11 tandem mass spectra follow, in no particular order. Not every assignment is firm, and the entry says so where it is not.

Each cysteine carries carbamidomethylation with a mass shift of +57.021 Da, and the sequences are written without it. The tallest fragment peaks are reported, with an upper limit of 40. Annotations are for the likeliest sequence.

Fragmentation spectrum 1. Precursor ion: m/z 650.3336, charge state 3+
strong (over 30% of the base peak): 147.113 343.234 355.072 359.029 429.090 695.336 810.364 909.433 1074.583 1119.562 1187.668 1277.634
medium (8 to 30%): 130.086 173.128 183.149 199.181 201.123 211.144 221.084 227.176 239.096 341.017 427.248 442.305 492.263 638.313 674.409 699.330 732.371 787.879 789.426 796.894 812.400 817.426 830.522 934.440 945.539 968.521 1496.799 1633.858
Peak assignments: 147.113 = y1, 638.313 = y6, 695.336 = y7, 810.364 = y8, 909.433 = y9, 1119.562 = y11, 1633.858 = y16, 817.426 = y16^2, 201.123 = b2, 130.086 = y1-17, 699.330 = b7-18, 173.128 = a2
Interpretation: SLDQSSVIPLVDGGTEGFK
Match probability: 90%
Mods: none
Calculated mass: 1947.9789 Da
Explained intensity: 36%
Measured neutral mass: 1947.979 Da

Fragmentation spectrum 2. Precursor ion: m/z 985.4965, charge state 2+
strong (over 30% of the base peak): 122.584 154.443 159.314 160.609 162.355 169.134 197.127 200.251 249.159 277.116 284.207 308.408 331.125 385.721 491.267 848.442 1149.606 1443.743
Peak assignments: 848.442 = y9, 1149.606 = y12, 1443.743 = y14, 331.125 = b3, 491.267 = int(PVFF)
Interpretation: NSEPVFFTSISTGAANLSK
Match probability: 60%
Measured neutral mass: 1968.978 Da

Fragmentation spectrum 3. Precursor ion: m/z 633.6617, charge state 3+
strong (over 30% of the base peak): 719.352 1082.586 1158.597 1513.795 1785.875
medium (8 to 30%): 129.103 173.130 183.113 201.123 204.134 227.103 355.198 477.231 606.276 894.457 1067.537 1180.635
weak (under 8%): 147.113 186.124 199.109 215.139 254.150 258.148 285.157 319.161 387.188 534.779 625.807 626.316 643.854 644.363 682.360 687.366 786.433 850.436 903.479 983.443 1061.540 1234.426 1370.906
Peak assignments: 147.113 = y1, 204.134 = y2, 319.161 = y3, 477.231 = y5, 606.276 = y6, 719.352 = y7, 903.479 = y9, 1061.540 = y11, 1158.597 = y12, 643.854 = y13^2, 1785.875 = y18, 201.123 = b2, 387.188 = b4, 1067.537 = b11, 1180.635 = b12, 129.103 = y1-18, 186.124 = y2-18, 183.113 = b2-18, 254.150 = b3-18, 173.130 = a2, 199.109 = int(PE-28), 227.103 = int(PE), 355.198 = int(PEK)
Interpretation: ISADPEKPSAAIIESADGK
Match probability: 99%
Mods: none
Calculated mass: 1897.9633 Da
Explained intensity: 72%
Measured neutral mass: 1897.963 Da

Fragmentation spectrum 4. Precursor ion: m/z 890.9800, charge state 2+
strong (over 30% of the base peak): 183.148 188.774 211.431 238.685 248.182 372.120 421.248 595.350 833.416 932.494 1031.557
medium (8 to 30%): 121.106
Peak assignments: 833.416 = y7, 932.494 = y8, 1031.557 = y9, 421.248 = b4
Interpretation: [Gln->pyro-Glu]-QVPISEIVVGDICQIK
Match probability: 90%
Mods: cyclisation to pyroglutamate on the N-terminus
Calculated mass: 1779.9441 Da
Explained intensity: 46%
Measured neutral mass: 1779.945 Da

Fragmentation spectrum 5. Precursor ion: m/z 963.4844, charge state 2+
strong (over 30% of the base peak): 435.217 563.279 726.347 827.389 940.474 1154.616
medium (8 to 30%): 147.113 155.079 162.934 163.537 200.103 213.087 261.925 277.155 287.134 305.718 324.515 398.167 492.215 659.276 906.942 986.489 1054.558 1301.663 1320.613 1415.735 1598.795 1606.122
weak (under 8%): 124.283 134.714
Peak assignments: 147.113 = y1, 435.217 = y5, 563.279 = y7, 726.347 = y8, 827.389 = y9, 940.474 = y10, 1154.616 = y12, 1301.663 = y13, 1415.735 = y14, 906.942 = y18^2, 986.489 = b9, 213.087 = int(PD), 398.167 = int(PDGQ), 659.276 = int(PDGQNF)
Interpretation: LPDGQNFTLLTYGASGSGK
Match probability: 99%
Mods: none
Calculated mass: 1924.9531 Da
Explained intensity: 73%
Measured neutral mass: 1924.954 Da

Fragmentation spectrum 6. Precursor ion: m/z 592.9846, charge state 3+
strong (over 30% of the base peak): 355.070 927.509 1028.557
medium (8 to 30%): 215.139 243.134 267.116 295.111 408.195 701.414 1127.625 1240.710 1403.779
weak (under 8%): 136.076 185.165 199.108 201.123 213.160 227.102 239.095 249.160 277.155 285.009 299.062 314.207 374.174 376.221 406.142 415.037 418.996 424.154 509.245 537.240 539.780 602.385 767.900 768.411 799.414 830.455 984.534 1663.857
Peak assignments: 701.414 = y6, 830.455 = y7, 927.509 = y8, 1028.557 = y9, 1127.625 = y10, 1240.710 = y11, 1403.779 = y12, 1663.857 = y14, 243.134 = b2, 374.174 = b3, 537.240 = b4, 215.139 = a2, 509.245 = a4, 185.165 = int(LV-28), 199.108 = int(TP), 201.123 = int(VT), 213.160 = int(LV), 227.102 = int(PE), 249.160 = int(YL-28), 267.116 = int(MY-28), 277.155 = int(YL), 295.111 = int(MY), 314.207 = int(LVT), 376.221 = int(YLV), 406.142 = int(EMY-18), 408.195 = int(MYL), 424.154 = int(EMY), 136.076 = imm(Y)
Interpretation: LEMYLVTPEGLRPMK
Match probability: 99%
Mods: none
Calculated mass: 1775.9314 Da
Explained intensity: 81%
Measured neutral mass: 1775.932 Da

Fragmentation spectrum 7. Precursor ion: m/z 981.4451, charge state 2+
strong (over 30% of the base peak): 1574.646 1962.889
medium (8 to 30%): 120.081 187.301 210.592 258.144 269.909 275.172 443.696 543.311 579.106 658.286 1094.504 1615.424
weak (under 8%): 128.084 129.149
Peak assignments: 275.172 = y2, 658.286 = b6, 1574.646 = b14, 258.144 = y2-17, 120.081 = imm(F)
Interpretation: SRGNNESETFSYSDLQK
Match probability: 60%
Measured neutral mass: 1960.876 Da

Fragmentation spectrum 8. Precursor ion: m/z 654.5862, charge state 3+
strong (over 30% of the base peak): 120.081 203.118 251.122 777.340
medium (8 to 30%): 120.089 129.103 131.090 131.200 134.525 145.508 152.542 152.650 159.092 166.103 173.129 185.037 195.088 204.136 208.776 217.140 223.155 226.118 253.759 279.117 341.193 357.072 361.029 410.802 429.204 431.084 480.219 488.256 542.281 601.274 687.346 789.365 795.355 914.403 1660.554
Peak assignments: 204.136 = y2, 341.193 = y3, 488.256 = y4, 789.365 = y6, 279.117 = b2, 129.103 = y1-18, 251.122 = a2, 120.081 = imm(F), 159.092 = imm(W)
Interpretation: FMICCDGCEDWFHGK
Match probability: 90%
Mods: only the fixed ones
Calculated mass: 1960.7365 Da
Explained intensity: 38%
Measured neutral mass: 1960.737 Da

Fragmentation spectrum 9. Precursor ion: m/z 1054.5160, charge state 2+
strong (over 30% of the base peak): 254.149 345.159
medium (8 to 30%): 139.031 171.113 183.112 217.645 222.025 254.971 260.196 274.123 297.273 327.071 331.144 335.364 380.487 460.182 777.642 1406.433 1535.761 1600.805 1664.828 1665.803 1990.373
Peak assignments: 260.196 = y2, 1535.761 = y14, 274.123 = b2, 345.159 = b3, 1600.805 = y15-64, 331.144 = int(CAV)
Interpretation: ICAVEGTQSEIEAALEM[Oxidation]IK
Match probability: 90%
Mods: oxidation on M17
Calculated mass: 2107.0177 Da
Explained intensity: 43%
Measured neutral mass: 2107.017 Da

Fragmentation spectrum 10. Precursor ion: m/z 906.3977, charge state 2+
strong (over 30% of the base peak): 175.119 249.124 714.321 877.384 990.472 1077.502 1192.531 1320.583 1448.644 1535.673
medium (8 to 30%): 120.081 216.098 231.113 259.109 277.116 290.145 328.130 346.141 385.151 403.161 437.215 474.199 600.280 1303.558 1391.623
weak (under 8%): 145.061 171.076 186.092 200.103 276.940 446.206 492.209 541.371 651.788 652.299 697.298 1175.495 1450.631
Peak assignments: 175.119 = y1, 290.145 = y2, 437.215 = y3, 600.280 = y4, 714.321 = y5, 877.384 = y6, 990.472 = y7, 1077.502 = y8, 1192.531 = y9, 1320.583 = y10, 1391.623 = y11, 1448.644 = y12, 1535.673 = y13, 277.116 = b2, 492.209 = b5, 697.298 = y5-17, 1175.495 = y9-17, 1303.558 = y10-17, 651.788 = y10-18^2, 259.109 = b2-18, 346.141 = b3-18, 403.161 = b4-18, 474.199 = b5-18, 249.124 = a2, 145.061 = int(SG), 200.103 = int(AQ), 216.098 = int(SGA), 120.081 = imm(F)
Interpretation: EFSGAQDSLYNYFDR
Match probability: 99%
Mods: none
Calculated mass: 1810.7798 Da
Explained intensity: 91%
Measured neutral mass: 1810.781 Da

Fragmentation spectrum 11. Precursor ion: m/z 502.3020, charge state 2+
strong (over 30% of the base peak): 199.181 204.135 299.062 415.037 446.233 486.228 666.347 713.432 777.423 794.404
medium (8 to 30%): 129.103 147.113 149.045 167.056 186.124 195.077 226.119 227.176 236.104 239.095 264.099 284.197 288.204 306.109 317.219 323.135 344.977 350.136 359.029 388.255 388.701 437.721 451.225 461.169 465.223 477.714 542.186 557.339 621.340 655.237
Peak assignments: 621.340 = y5, 777.423 = y7, 227.176 = b2, 284.197 = b3, 557.339 = y5-64, 713.432 = y7-64, 199.181 = a2
Interpretation: IIGVLSM[Oxidation]VR
Match probability: 90%
Mods: oxidation on M7
Calculated mass: 1002.5896 Da
Explained intensity: 22%
Measured neutral mass: 1002.589 Da

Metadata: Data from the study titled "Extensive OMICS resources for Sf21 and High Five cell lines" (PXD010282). Species in the dataset: Spodoptera frugiperda and Trichoplusia ni. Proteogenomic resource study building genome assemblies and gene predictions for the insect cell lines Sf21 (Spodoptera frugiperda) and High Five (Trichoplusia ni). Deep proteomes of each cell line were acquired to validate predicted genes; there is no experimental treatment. Peptides were generated by digestion with trypsin. Peaks come from MaxQuant's processed lists, in which most multiply charged fragments are given as 1+.